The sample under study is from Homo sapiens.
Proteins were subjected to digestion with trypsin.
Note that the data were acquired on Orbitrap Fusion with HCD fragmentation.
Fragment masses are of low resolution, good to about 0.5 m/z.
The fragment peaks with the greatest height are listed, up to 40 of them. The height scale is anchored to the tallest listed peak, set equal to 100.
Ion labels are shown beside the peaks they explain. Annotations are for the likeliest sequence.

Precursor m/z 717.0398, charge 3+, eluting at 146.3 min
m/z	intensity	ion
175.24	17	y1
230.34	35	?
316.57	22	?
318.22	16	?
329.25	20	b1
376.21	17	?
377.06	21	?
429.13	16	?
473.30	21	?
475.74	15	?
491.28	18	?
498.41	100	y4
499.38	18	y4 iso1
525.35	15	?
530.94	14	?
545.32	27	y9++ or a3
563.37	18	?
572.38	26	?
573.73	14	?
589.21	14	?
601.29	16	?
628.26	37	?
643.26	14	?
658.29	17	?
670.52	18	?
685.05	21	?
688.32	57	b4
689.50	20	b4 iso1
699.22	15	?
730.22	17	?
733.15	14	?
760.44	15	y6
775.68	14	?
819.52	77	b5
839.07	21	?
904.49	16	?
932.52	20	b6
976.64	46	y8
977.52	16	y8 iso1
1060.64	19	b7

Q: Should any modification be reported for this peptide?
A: The answer is yes: a TMT 6/10/11-plex tag on the N-terminus.

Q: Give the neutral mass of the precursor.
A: 2148.098 Da [(m/z − 1.00728) × 3].

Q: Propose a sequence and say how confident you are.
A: {"(+229.16)-VEDDMLQLSEFDPLLR": "99%"}